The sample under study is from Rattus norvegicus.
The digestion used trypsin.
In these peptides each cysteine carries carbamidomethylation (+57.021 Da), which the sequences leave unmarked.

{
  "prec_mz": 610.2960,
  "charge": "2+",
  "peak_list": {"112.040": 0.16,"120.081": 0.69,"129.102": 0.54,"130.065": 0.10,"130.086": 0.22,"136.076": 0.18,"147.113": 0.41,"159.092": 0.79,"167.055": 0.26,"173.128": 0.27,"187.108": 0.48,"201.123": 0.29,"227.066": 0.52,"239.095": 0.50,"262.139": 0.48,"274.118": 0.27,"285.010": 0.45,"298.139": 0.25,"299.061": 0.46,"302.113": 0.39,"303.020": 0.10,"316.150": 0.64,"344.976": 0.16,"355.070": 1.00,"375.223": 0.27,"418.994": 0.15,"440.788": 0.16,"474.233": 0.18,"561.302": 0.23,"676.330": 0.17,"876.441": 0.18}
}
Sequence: [+42.0106]-SDVTVDWIDK [0.99]
PTMs: acetylation on the N-terminus
Molecular formula: C54H82N12O20
Matched intensity: 41%
Cleavages seen: 6 of 9
Annotated peaks:
m/z 147.113: y1
m/z 262.139: y2
m/z 375.223: y3
m/z 561.302: y4
m/z 676.330: y5
m/z 876.441: y7
m/z 129.102: y1-H2O
m/z 130.086: y1-NH3
m/z 227.066: b2-H2O
m/z 316.150: a3
m/z 159.092: imm W